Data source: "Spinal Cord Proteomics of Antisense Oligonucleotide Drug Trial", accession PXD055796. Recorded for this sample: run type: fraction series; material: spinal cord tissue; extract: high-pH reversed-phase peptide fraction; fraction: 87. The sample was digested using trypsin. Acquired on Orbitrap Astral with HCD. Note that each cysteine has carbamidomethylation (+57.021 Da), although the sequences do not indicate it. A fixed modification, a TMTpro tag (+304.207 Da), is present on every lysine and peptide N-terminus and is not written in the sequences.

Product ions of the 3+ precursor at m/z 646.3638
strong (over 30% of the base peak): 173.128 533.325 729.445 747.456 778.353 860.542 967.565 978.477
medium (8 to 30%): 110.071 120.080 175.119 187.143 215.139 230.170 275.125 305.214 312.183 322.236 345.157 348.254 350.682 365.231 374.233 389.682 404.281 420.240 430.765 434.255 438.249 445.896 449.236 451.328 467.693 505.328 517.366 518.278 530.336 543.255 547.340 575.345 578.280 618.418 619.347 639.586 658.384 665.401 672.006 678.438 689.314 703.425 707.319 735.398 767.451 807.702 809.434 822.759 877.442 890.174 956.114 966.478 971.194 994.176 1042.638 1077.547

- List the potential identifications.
  #1 VLETLVTVAEEHHR 99%

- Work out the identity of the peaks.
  {"110.07": "imm H", "175.12": "y1", "187.14": "internal TL-CO", "215.14": "internal TL", "275.13": "internal HH", "305.21": "intact tag", "312.18": "y2", "345.16": "y5-H2O++", "389.68": "y6++", "404.28": "b1", "449.24": "y3", "517.37": "b2", "578.28": "y4", "618.42": "a3", "689.31": "y5-H2O", "707.32": "y5", "729.45": "b4-H2O", "747.46": "b4", "778.35": "y6", "860.54": "b5", "978.48": "y8", "1042.64": "b7-H2O", "1077.55": "y9"}

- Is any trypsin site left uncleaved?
  There are none.

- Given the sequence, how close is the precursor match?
  The calculated value is m/z 646.3640, and the resulting error is -0.4 ppm.